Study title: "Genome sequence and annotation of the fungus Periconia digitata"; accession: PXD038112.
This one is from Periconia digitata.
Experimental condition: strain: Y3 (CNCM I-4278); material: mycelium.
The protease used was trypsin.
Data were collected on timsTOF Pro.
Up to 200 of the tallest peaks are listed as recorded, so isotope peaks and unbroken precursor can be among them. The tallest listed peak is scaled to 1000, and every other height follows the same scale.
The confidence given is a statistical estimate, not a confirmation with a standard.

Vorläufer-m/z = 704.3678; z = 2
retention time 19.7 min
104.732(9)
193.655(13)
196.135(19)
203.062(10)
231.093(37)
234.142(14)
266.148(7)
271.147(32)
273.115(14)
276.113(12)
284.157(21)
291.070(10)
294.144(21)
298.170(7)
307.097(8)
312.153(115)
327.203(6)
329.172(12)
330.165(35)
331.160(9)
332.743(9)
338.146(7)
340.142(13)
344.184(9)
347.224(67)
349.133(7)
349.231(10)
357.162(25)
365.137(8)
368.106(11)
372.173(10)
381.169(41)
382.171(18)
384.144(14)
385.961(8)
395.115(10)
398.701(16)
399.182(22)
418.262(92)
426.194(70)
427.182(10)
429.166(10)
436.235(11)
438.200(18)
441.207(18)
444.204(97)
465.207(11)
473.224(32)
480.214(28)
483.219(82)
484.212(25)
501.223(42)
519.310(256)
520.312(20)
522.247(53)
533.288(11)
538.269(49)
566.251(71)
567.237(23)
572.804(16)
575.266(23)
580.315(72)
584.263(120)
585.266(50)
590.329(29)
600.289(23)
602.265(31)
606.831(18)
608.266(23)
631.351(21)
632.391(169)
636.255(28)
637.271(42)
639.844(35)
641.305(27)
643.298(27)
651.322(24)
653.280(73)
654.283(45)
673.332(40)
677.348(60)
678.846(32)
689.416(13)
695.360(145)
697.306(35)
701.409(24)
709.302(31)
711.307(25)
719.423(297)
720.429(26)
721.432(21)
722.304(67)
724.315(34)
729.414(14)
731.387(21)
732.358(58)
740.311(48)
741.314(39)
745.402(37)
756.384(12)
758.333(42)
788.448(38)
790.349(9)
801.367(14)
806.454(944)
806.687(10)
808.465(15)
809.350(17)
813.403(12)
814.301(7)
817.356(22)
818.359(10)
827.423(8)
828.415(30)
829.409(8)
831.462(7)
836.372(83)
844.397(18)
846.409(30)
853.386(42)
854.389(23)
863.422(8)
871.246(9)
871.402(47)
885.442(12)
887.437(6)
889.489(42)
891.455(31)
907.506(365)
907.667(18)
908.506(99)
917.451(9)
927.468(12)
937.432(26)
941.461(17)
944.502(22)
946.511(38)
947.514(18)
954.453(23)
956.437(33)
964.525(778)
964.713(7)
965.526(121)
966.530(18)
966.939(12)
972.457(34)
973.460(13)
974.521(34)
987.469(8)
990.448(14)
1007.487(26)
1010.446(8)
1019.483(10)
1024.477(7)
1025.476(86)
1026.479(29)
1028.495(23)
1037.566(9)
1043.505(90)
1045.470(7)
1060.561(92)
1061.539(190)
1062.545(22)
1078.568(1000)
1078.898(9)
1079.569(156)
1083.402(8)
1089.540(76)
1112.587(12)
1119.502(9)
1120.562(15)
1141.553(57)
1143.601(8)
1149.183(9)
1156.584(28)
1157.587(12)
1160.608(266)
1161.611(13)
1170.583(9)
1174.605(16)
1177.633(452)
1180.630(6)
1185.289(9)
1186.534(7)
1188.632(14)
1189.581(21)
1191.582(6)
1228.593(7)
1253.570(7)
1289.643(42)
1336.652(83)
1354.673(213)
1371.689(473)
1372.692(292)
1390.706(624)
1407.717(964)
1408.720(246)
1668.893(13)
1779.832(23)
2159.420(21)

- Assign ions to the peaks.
  231.093 → b_2
234.142 → y_2
273.115 → internal-NGT
312.153 → b_3-18
330.165 → b_3
347.224 → y_3
418.262 → y_4
426.194 → b_4-18
427.182 → b_4-17
444.204 → b_4
483.219 → b_5-18
501.223 → b_5
519.310 → y_5
520.312 → y_5 13C
580.315 → y_12-18^2+
584.263 → b_6-18
585.266 → b_6-18 13C
602.265 → b_6
632.391 → y_6
639.844 → y_13^2+
695.360 → parent-18^2+
701.409 → y_7-18
719.423 → y_7
720.429 → y_7 13C
721.432 → y_7 13C2
758.333 → b_8-18
788.448 → y_8-18
806.454 → y_8
871.402 → b_9-18
889.489 → y_9-18
907.506 → y_9
908.506 → y_9 13C
946.511 → y_10-18
947.514 → y_10-18 13C
964.525 → y_10
965.526 → y_10 13C
966.530 → y_10 13C2
972.457 → b_10-18
973.460 → b_10-18 13C
1043.505 → b_11-18
1060.561 → y_11-18
1061.539 → y_11-17
1062.545 → y_11-17 13C
1078.568 → y_11
1079.569 → y_11 13C
1156.584 → b_12-18
1157.587 → b_12-18 13C
1160.608 → y_12-17
1161.611 → y_12-17 13C
1177.633 → y_12
1407.717 → parent
1408.720 → parent 13C

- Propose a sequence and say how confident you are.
  ETVNGTSSITALSK
Probability: 99%
Competing matches: none

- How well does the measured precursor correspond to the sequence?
  Theoretical m/z = 704.3699, thus error = -3.0 ppm.

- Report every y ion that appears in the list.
  y2, y3, y4, y5, y6, y7, y8, y9, y10, y11, y12 and y13.

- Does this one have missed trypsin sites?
  Count: 0.

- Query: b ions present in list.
  b2, b3, b4, b5 and b6.